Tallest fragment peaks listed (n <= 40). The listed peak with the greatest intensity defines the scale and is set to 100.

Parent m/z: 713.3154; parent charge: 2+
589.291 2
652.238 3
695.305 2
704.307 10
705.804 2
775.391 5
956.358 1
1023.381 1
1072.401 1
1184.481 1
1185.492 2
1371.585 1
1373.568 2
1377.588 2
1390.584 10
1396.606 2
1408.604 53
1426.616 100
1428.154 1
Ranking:
1. QILDQSVADVER with an iron(III) ion in place of three protons (+52.911 Da) (unlocalised) (low, 40%)
2. other (low, 60%)
Peak annotations:
  589.29 y5
  775.39 y7
  1184.48 y10
  1023.38 b9
  704.31 precursor-H2O++

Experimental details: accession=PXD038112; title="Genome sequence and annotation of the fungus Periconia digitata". The sample originates from Periconia digitata. Sample details: strain: Y3 (CNCM I-4278); material: mycelium. Enzyme: trypsin. Spectra from timsTOF Pro.